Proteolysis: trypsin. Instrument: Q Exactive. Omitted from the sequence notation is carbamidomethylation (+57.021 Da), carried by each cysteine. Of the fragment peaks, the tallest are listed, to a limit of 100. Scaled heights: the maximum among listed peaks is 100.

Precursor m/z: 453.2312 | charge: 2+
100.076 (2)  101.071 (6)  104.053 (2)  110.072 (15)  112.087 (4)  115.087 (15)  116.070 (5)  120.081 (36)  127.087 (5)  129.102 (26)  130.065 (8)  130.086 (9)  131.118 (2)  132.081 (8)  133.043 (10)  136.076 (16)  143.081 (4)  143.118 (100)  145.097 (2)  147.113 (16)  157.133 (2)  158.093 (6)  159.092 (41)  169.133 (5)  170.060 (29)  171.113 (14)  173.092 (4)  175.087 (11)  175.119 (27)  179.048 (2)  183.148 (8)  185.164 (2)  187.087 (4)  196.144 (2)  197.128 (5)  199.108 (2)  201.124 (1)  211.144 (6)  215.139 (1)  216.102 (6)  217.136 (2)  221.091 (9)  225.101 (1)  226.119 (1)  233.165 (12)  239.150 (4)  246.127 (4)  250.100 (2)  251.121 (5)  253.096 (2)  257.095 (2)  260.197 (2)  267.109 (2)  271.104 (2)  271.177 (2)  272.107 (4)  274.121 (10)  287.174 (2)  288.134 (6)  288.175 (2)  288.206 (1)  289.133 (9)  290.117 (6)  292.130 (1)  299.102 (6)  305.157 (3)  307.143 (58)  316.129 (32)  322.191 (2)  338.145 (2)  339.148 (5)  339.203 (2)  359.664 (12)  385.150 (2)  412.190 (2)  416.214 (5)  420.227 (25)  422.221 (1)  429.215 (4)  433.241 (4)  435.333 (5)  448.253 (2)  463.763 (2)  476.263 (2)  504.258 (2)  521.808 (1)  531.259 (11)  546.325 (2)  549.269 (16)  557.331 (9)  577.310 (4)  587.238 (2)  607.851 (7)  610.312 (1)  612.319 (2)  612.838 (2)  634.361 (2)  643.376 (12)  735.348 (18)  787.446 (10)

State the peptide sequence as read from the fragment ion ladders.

The 2+ precursor at m/z 453.2312 corresponds to a neutral mass of 904.448 Da.

Stepping through the y ions from the C-terminus, beginning from water plus a proton (19.018):
y1 147.113: +128.095 = K
y2 307.143: +160.030 = C(+57.02)
y3 420.227: +113.084 = L/I
y4 549.269: +129.042 = E
y5 735.348: +186.079 = W
End of the y ladder to MH+: 170.11 = a gap that fits A + V, or G + L/I (order open)

The steps fix <gap 170.11>WELCK, where a mass stands for residues that they leave open. Leu and Ile weigh the same, so both are written L.

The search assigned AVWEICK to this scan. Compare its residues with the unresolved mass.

170.11: AV, 170.106 by calculation
Its calculated mass is 904.448 Da, and the precursor gives 904.448.

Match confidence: almost certain, 99%
Labelled peaks: 147.11 (y1), 307.14 (y2), 420.23 (y3), 549.27 (y4), 735.35 (y5), 171.11 (b2), 129.10 (y1-H2O), 130.09 (y1-NH3), 289.13 (y2-H2O), 290.12 (y2-NH3), 531.26 (y4-H2O), 359.66 (y5-NH3^2), 143.12 (a2), 429.22 (int. WEI), 133.04 (imm(C(cam))), 159.09 (imm(W))